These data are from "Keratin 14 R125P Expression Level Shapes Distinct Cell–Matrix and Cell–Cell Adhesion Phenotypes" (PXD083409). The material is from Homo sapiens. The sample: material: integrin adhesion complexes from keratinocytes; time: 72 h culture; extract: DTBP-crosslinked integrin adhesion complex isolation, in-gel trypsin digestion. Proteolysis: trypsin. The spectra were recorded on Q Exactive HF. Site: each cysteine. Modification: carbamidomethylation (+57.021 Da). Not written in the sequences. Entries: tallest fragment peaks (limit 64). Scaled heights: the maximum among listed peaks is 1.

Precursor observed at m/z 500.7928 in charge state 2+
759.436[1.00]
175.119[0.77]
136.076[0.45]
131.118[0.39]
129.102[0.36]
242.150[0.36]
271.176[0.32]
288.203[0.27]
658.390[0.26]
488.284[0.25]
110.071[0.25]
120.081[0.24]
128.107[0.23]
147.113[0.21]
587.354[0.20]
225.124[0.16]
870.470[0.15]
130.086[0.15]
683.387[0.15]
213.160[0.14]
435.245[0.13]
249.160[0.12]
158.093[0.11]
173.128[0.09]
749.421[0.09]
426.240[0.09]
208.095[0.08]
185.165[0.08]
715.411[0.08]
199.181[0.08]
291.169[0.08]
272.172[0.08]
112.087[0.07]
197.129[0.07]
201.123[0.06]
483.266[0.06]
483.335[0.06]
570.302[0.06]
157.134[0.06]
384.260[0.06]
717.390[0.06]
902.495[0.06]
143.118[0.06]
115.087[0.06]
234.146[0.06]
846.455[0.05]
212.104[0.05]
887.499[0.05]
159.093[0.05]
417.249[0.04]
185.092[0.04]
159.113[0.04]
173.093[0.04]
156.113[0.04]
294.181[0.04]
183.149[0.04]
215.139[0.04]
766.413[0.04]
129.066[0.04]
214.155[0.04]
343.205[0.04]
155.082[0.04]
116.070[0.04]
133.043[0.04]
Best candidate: LQTAVAELR, probability 99%
PTMs: none; Molecular formula: C43H77N13O14; Theoretical neutral mass: 999.5713 Da; Matched intensity: 48%; Bonds covered: 8 of 8; Protein match: Galactose-3-O-sulfotransferase 4 (GAL3ST4, Q96RP7); Position in protein: 389-397; Species: Homo sapiens; Precursor neutral mass: 999.571 Da
Marked peaks:
y1	175.119
y2	288.203
y3	417.249
y4	488.284
y5	587.354
y5^2	294.181
y6	658.390
y7	759.436
y8	887.499
b2	242.150
y1-NH3	158.093
y2-NH3	271.176
y8-NH3	870.470
y8-H2O^2	435.245
b2-NH3	225.124
a2	214.155
internal TA-H2O	155.082
internal TA	173.093
imm. R-NH3	112.087